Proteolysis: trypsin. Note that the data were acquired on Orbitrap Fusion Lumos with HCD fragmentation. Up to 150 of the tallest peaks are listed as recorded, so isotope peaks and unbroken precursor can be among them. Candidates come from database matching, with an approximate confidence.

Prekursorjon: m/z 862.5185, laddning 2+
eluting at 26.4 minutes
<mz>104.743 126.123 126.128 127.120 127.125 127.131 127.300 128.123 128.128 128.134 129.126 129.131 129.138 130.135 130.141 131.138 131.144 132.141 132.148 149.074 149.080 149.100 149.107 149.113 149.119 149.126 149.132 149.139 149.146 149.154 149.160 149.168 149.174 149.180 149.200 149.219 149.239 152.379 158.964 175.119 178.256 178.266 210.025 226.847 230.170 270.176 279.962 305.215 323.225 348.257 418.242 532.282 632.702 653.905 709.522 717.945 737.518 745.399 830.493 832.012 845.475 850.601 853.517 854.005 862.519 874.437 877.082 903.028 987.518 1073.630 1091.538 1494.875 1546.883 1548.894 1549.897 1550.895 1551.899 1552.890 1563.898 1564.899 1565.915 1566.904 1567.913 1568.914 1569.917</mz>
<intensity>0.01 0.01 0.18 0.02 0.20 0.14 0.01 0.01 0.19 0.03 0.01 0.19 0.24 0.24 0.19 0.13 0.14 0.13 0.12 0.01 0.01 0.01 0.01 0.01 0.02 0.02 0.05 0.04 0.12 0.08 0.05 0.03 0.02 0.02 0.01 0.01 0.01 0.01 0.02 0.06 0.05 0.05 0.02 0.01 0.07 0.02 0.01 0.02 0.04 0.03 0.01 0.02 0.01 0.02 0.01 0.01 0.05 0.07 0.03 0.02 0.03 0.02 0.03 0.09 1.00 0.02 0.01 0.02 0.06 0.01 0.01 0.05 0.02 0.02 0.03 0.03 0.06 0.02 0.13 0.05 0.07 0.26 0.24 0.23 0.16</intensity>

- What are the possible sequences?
  (tmtpro)-K(tmtpro)IEVNNATAR
Confidence: 99%
Could also be: none

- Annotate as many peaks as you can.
  reporter ion (126.12) | reporter ion (126.13) | reporter ion (127.12) | reporter ion (127.13) | reporter ion (127.13) | reporter ion (128.12) | reporter ion (128.13) | reporter ion (128.13) | reporter ion (129.13) | reporter ion (129.13) | reporter ion (129.14) | reporter ion (130.14) | reporter ion (130.14) | reporter ion (131.14) | reporter ion (131.14) | reporter ion (132.14) | reporter ion (132.15) | y1 (175.12) | cleaved tag (305.22) | y4 (418.24) | y5 (532.28) | b6^2 (653.91) | a1 (709.52) | b1 (737.52) | y7 (745.40) | b2 (850.60) | prec-H2O^2 (853.52) | prec-NH3^2 (854.01) | prec^2 (862.52) | y8 (874.44) | y9 (987.52)

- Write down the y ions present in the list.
  y1, y4, y5, y7, y8 and y9.

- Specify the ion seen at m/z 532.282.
  The ion observed at m/z 532.282 is y5. It represents the last 5 residues (NATAR), charge 1+.

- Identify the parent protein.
  RNA binding protein fox-1 homolog 1 (Rbfox1, Q9JJ43), residues 184 to 193 (not unique: other genes encoding it, 2).